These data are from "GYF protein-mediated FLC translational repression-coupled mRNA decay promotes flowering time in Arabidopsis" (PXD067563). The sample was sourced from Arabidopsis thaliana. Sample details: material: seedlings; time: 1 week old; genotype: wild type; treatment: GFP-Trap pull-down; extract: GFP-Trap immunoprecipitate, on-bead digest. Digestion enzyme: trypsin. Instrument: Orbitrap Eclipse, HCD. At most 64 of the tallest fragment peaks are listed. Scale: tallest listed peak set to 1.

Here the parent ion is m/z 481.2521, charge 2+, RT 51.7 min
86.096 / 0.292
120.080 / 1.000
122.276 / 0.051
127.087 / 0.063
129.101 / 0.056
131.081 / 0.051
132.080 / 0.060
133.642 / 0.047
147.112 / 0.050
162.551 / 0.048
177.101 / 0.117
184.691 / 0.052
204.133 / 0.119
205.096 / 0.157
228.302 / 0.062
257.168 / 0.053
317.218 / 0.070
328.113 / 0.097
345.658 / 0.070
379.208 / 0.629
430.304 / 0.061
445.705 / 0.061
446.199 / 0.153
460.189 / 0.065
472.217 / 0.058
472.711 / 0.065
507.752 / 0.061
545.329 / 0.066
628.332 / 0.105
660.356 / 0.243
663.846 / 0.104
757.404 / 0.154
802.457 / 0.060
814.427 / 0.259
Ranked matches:
#1 FGPDDLLGK: 99%
Modifications: none
Molecular formula: C44H68N10O14
Calculated monoisotopic mass: 960.4916 Da
Mass error: -2.1 ppm
Share of listed intensity explained: 72%
Cleavages seen: 8 of 8
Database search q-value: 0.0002
Precursor neutral mass: 960.490 Da
Order taken from the database: none
Peaks accounted for:
147.112: y1
204.133: y2
317.218: y3
430.304: y4
545.329: y5
660.356: y6
757.404: y7
379.208: y7^2+
814.427: y8
205.096: b2
129.101: y1-18
177.101: a2
328.113: int PDD
86.096: Imm-L/I
120.080: Imm-F